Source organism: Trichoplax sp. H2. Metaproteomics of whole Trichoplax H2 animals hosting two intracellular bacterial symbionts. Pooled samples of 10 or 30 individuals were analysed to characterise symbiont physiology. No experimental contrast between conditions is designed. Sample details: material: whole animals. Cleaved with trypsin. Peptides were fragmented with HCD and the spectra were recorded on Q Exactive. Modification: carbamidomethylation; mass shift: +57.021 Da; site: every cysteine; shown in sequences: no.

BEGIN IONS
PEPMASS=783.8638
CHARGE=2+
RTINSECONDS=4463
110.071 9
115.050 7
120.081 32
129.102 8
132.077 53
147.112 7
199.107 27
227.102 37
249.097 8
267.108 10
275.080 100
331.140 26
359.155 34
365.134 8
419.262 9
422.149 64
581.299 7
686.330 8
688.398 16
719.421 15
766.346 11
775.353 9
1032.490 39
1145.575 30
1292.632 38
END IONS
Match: NCFIDDNPTASGKK, very likely, 90%
Modified residues: only the fixed ones | Calculated mass: 1565.7144 Da | Precursor mass error: -0.9 ppm | Intensity explained: 62% | Cleavages seen: 6 of 13 | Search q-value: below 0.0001 | From protein: Eukaryotic translation initiation factor 3 subunit F (TRIADDRAFT_51319, B3RIH4)
Marked peaks: 275.080 b2 | 422.149 b3 | 1032.490 y10 | 1292.632 y12 | 120.081 Imm-F | 1145.575 y11 | 199.107 PT internal | 688.398 y7 | 419.262 y4 | 775.353 prec-17^2 | 129.102 y1-18 | 147.112 y1